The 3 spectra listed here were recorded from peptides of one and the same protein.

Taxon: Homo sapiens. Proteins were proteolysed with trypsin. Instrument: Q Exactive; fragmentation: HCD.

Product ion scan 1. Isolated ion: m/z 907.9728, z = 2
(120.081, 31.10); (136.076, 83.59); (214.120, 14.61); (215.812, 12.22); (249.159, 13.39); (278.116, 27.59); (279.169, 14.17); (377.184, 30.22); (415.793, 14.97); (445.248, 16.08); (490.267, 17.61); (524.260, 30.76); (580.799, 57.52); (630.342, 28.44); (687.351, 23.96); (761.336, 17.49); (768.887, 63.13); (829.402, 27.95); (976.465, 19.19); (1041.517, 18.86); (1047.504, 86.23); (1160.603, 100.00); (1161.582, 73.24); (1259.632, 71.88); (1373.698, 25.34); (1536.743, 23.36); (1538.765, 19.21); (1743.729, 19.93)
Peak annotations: y2 279.169; b7 829.402; b8 976.465; b9 1047.504; b9^2 524.260; b10 1160.603; b10^2 580.799; b11^2 630.342; b12 1373.698; b12^2 687.351; b13 1536.743; b13^2 768.887; int VN 214.120; int VNY 377.184; int LVNY 490.267; imm. F 120.081; imm. Y 136.076
Candidate sequences:
* ELDRDTVFALVNYIF (confidence 0.99)

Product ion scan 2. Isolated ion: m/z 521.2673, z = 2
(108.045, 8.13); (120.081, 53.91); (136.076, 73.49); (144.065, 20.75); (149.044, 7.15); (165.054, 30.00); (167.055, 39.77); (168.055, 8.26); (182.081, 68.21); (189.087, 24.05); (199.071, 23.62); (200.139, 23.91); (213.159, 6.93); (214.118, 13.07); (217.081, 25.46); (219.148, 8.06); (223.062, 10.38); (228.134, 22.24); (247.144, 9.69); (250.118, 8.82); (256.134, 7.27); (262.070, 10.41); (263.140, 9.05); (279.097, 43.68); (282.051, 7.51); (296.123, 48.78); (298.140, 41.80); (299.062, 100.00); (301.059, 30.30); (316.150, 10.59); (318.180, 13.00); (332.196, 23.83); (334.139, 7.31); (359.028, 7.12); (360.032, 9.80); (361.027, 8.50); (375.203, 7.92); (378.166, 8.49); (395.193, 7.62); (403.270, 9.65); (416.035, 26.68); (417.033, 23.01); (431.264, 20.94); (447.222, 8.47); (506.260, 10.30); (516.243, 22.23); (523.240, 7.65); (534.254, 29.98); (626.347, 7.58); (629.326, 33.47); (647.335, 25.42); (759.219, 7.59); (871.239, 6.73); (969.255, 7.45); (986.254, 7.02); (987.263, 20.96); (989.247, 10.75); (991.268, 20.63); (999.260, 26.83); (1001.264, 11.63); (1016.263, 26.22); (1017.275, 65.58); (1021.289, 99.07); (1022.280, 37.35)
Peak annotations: y1 182.081; y2 296.123; y3 395.193; b2 217.081; b3 316.150; b5 534.254; b6 647.335; y2-17 279.097; y3-17 378.166; b2-18 199.071; b3-18 298.140; b5-18 516.243; b6-18 629.326; a2 189.087; a5 506.260; int VFA 318.180; int FAL 332.196; int VFAL 431.264; imm. F 120.081; imm. Y 136.076
Candidate sequences:
* DTVFALVNY (confidence 0.99)

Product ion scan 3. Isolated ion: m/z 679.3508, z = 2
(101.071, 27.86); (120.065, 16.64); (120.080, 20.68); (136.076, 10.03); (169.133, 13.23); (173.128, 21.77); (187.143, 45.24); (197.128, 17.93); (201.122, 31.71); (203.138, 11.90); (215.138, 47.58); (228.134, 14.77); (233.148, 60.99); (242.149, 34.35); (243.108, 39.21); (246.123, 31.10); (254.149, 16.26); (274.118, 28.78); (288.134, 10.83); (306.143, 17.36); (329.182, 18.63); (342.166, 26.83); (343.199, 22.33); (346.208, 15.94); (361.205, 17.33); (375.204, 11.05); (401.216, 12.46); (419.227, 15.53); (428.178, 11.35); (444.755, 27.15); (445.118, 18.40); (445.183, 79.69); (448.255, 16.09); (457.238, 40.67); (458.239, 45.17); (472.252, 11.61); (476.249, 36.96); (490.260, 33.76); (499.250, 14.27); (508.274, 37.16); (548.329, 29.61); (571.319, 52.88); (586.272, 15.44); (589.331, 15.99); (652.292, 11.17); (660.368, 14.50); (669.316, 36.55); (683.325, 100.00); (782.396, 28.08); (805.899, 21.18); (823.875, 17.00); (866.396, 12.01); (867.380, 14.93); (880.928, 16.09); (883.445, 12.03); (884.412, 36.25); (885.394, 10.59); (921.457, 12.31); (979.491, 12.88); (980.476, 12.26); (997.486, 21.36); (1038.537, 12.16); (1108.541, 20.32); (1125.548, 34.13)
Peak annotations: y1 120.065; y2 233.148; y3 361.205; b2 215.138; b3 329.182; b4 457.238; b6 669.316; b8 884.412; b9 997.486; b10 1125.548; y3-18 343.199; y8-18 883.445; b2-18 197.128; b6-17 652.292; b8-18 866.396; b8-17 867.380; a2 187.143; int QPDS 428.178; imm. Q 101.071
Candidate sequences:
* TLNQPDSQLQLT (confidence 0.99)

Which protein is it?
Alpha-1-antitrypsin (SERPINA1, P01009).

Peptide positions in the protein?
TLNQPDSQLQLT (126-137), ELDRDTVFALVNYIF (199-213), DTVFALVNY (203-211).

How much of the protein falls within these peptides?
In residues: 27 of 418, or 6%.